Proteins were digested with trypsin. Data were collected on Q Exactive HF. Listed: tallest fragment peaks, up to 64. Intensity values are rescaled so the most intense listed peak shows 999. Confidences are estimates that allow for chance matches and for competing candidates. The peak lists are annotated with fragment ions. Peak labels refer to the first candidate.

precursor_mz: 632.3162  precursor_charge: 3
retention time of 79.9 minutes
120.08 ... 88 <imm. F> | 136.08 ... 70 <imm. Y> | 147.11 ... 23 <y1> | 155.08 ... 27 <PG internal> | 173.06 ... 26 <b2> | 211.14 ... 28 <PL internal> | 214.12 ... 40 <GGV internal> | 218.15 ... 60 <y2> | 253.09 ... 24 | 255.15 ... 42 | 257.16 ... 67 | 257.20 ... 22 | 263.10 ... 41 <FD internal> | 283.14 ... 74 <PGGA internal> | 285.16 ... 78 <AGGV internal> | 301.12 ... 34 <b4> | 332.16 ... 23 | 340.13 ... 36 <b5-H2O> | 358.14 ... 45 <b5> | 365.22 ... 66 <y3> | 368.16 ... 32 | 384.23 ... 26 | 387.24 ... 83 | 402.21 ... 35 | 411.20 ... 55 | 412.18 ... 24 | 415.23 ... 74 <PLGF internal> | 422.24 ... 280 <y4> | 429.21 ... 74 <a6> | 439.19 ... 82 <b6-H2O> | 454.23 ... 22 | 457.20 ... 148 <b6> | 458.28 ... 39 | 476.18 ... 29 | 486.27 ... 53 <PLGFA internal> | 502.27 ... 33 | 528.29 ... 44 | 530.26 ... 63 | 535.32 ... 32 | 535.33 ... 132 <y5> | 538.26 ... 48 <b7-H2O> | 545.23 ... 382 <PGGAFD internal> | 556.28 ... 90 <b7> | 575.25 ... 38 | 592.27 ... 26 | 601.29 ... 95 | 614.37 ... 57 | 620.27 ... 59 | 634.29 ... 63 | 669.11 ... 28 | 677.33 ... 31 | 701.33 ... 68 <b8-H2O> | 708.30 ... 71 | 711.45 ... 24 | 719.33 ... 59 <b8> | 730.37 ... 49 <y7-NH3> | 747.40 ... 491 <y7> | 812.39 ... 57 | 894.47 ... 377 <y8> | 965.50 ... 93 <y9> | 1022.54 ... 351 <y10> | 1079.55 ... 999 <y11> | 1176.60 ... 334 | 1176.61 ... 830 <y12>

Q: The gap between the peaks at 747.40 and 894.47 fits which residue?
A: The interval measures 147.07 and matches phenylalanine (F), residue mass 147.07.

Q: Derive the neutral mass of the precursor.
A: First m/z − 1.00728, then × 3: 1893.927 Da.

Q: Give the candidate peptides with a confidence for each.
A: GDAGGVVYPGGAFDPLGFAK 99%

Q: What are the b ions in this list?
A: b2, b4, b5, b6, b7 and b8.